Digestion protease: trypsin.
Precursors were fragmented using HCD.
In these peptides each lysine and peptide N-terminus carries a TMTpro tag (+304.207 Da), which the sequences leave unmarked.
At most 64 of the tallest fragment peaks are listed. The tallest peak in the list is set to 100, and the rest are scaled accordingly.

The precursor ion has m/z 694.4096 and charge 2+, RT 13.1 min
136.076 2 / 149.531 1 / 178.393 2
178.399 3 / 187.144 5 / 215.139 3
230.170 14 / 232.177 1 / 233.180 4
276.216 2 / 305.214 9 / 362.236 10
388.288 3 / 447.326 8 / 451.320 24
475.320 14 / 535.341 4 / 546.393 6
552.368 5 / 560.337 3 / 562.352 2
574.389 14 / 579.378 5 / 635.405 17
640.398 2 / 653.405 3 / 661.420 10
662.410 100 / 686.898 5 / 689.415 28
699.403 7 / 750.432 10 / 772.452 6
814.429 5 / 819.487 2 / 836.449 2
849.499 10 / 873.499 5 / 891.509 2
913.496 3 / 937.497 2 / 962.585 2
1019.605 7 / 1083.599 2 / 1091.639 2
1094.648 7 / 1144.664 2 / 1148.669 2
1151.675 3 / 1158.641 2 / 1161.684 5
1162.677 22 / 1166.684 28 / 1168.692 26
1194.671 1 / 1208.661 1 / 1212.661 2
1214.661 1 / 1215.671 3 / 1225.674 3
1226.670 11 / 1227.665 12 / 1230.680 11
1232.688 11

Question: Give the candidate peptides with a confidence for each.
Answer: GIVDM[Oxidation]TK
Confidence: 99%
Not ruled out: nothing close

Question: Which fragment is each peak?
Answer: 305.214 -> intact tag; 362.236 -> b1; 447.326 -> a2; 451.320 -> y1; 475.320 -> b2; 535.341 -> y2-17; 546.393 -> a3; 552.368 -> y2; 574.389 -> b3; 635.405 -> y3-64; 661.420 -> a4; 662.410 -> precursor-64^2; 689.415 -> b4; 699.403 -> y3; 750.432 -> y4-64; 772.452 -> b5-64; 814.429 -> y4; 836.449 -> b5; 849.499 -> y5-64; 873.499 -> b6-64; 913.496 -> y5; 937.497 -> b6; 962.585 -> y6-64

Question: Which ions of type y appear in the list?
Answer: y1, y2, y3, y4 and y5.